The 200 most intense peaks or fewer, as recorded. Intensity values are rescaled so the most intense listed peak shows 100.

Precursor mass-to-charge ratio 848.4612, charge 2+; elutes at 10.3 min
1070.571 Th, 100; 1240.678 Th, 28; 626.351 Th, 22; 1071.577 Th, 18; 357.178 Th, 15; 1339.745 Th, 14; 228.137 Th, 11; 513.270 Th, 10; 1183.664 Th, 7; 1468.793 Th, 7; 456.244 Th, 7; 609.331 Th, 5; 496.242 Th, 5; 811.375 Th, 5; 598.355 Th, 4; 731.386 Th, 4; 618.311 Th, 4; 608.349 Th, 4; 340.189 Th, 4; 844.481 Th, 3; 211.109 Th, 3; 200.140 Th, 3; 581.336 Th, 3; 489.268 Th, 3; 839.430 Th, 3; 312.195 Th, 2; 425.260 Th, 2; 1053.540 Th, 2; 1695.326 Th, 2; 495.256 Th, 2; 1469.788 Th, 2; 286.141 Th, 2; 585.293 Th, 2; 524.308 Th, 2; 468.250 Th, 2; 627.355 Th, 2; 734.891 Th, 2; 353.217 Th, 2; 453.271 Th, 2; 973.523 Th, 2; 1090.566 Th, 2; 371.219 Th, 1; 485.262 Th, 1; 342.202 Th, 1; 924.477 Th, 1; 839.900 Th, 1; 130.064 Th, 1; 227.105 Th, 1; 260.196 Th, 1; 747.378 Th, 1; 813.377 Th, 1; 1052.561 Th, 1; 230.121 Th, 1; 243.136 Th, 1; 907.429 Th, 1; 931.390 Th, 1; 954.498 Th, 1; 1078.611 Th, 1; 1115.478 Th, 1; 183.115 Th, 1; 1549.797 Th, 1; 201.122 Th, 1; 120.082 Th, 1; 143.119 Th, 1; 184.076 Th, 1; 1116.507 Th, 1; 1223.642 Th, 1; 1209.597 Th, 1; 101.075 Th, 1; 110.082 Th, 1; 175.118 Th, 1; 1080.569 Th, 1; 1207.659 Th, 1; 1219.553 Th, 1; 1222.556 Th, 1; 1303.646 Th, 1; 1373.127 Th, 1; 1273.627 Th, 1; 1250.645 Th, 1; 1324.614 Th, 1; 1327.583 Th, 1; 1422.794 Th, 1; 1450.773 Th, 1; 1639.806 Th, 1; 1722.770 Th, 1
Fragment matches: 200.140 = a(2), 211.109 = b(2)-NH3, 228.137 = b(2), 243.136 = int(LE), 260.196 = y(2), 286.141 = int(EVG), 340.189 = int(IPE), 342.202 = int(LEV), 357.178 = b(3), 453.271 = int(IPEL), 456.244 = b(4), 485.262 = int(ELLE), 489.268 = y(4), 495.256 = b(5)-H2O, 496.242 = b(5)-NH3, 513.270 = b(5), 598.355 = a(6), 608.349 = b(6)-H2O, 609.331 = b(6)-NH3, 618.311 = y(5), 626.351 = b(6), 627.355 = b(6) M+1, 731.386 = y(6), 734.891 = y(13)++, 844.481 = y(7), 973.523 = y(8), 1052.561 = y(9)-H2O, 1053.540 = y(9)-NH3, 1070.571 = y(9), 1071.577 = y(9) M+1, 1078.611 = b(10), 1183.664 = y(10), 1207.659 = b(11), 1223.642 = y(11)-NH3, 1240.678 = y(11), 1339.745 = y(12), 1450.773 = y(13)-H2O, 1468.793 = y(13), 1469.788 = y(13) M+1, 1549.797 = b(14)
Candidate sequences:
1. NLEVGIPELLENDIK, confident
Modified residues: none
Molecular formula: C75H126N18O26
Theoretical neutral mass: 1694.9091 Da
Bond coverage: 12 of 14
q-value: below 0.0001

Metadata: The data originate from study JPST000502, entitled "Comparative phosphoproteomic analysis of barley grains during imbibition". Sample details: organism: Hordeum vulgare; strain: Golden Promise; material: embryo; extract: phosphopeptide enrichment (HAMMOC, titania). Digestion was done with trypsin. Recorded on TripleTOF 5600.